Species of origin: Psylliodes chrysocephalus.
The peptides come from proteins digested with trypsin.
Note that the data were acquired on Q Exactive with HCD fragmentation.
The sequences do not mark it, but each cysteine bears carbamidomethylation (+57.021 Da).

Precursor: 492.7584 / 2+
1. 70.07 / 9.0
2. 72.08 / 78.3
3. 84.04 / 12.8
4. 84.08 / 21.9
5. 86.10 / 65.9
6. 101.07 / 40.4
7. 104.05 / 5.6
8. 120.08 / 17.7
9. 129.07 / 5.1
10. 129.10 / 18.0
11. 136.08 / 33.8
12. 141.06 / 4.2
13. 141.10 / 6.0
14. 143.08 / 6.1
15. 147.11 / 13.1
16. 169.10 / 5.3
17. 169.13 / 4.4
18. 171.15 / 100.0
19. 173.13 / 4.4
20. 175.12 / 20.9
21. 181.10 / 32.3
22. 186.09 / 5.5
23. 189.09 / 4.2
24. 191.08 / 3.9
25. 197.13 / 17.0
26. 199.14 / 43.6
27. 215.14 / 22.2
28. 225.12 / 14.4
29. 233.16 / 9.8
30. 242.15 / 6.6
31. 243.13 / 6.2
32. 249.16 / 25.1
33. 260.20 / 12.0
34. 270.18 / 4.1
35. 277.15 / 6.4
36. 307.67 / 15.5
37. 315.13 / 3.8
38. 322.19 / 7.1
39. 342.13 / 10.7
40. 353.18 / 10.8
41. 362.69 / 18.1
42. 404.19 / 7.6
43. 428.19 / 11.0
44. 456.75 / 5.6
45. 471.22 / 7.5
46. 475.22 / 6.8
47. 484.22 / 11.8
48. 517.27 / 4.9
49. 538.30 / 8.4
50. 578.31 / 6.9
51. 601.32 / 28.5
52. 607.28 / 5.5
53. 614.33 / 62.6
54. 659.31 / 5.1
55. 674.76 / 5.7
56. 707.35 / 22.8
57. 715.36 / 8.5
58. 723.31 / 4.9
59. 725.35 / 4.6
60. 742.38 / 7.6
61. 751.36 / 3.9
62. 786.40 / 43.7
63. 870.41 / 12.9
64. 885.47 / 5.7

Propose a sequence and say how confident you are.
ELQPLNDR - near certain

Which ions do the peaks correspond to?
y1 +R = 175.12 | y3 +ND = 404.19 | y4 +L = 517.27 | y5 +P = 614.33 | y5^2 = 307.67 | y6 +Q = 742.38 | b2 +EL = 243.13 | y6-18^2 = 362.69 | b2-18 = 225.12 | b3-18 = 353.18 | a2 = 215.14 | imm(P) = 70.07 | imm(E-18) = 84.04 | imm(L/I) = 86.10 | imm(Q) = 101.07
Apparently also in the isolation window: VVANPDELK (2+, m/z 492.77): y1 = 147.11 | b2 = 199.14 | y2 = 260.20 | b3 = 270.18 | y5 = 601.32 | y6 = 715.36 | b7 = 725.35 | y7 = 786.40 | y8 = 885.47